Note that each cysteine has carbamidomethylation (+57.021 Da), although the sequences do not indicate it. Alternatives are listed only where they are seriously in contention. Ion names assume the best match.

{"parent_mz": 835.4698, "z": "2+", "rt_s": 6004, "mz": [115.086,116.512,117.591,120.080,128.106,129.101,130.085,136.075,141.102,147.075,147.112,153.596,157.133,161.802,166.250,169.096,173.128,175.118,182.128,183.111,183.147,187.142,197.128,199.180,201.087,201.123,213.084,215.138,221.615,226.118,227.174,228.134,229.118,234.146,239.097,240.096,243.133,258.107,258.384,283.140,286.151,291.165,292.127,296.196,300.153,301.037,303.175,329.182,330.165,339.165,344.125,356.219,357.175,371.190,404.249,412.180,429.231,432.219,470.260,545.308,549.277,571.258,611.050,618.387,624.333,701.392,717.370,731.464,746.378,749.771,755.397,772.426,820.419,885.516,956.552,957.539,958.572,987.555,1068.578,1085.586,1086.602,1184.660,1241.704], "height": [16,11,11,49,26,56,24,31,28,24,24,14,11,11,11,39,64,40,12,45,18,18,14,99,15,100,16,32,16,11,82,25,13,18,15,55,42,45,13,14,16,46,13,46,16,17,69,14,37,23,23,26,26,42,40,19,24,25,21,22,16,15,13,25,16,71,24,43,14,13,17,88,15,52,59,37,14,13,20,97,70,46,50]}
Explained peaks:
y1: 147.11
y2: 234.15
y3: 291.17
y4: 404.25
y7: 731.46
y12: 1241.70
b2: 201.12
b4: 429.23
y1-H2O: 129.10
y1-NH3: 130.09
b2-H2O: 183.11
b3-H2O: 296.20
a2: 173.13
internal PAN: 283.14
internal TLD: 330.17
internal PANE: 412.18
internal PANEVL: 624.33
Candidate peptides:
1) VTLDPANEVLTLIGSK [0.99]
Modifications: none; Calculated monoisotopic mass: 1668.9298 Da; Bonds covered: 7 of 15; Order not shown by the fragments: V1-T2, L3-D4, P5-V9, L10-L12

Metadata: Source organism: Nitrospira moscoviensis. Experimental condition: run type: fraction series; strain: M-1; genome: NZ_CP011801.1; material: cells; medium: NOB mineral salts medium with nitrite; setting: membrane bioreactor, steady state; extract: soluble protein fraction, high pH reversed-phase fractionated; fraction: high pH fraction 7. Protease used: trypsin. Measured on Q Exactive.